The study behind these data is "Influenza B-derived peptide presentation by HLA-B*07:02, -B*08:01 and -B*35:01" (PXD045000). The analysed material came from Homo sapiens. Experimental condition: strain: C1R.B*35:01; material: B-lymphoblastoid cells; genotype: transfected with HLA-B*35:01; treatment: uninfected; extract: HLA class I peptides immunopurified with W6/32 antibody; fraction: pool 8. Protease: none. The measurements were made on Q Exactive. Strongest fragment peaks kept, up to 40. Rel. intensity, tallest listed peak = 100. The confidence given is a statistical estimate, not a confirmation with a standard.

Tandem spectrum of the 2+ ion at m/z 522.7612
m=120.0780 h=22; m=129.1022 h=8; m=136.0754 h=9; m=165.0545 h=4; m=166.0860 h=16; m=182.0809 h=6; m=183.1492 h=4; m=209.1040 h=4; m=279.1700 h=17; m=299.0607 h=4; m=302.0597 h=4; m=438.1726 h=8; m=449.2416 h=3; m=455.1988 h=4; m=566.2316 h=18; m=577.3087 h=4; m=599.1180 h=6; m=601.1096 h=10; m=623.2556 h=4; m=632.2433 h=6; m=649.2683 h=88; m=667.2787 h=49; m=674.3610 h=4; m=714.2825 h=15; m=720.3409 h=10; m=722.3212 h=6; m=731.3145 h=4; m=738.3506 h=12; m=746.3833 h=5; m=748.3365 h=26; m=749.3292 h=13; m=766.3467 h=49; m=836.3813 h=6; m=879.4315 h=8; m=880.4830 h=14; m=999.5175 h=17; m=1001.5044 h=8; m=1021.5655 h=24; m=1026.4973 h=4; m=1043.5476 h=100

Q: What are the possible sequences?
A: HANDQTVIF, probability 99%

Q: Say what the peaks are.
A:
y1+ +F	166.0860
y2+ +I	279.1700
b2+ +HA	209.1040
b4+ +ND	438.1726
b5+ +Q	566.2316
b6+ +T	667.2787
b7+ +V	766.3467
b8+ +I	879.4315
b6-H2O+	649.2683
b7-H2O+	748.3365
a7+	738.3506